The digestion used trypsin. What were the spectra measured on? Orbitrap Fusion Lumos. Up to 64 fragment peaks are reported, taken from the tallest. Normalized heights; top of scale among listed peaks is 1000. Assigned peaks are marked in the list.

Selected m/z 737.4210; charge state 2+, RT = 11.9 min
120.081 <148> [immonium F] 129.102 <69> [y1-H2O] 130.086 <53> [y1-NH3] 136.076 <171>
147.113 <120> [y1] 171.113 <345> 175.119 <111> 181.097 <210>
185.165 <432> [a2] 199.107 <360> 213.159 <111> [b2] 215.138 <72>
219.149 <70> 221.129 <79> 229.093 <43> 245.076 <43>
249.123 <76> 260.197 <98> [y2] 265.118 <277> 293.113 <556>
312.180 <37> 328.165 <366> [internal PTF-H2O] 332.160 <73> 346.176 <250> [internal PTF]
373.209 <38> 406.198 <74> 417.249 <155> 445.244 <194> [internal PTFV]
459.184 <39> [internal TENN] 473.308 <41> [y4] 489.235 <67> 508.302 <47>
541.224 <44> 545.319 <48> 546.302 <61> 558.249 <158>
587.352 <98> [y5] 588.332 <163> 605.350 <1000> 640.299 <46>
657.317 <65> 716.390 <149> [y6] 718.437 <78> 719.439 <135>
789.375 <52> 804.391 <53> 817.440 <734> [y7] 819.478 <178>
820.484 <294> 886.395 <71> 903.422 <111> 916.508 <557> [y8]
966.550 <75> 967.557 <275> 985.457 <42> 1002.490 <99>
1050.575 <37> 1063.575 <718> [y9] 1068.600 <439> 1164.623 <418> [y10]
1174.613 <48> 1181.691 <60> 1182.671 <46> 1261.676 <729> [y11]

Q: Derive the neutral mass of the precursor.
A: Computed: 1472.827 Da. Method: (m/z − 1.00728) × 2.

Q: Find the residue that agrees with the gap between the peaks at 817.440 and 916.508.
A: The residue matching the gap of 99.068 is valine (V), residue mass 99.068.

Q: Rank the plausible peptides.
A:
* VIPTFVTENNVIK - 99%

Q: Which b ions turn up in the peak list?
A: b2.

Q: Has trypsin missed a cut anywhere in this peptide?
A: It has none.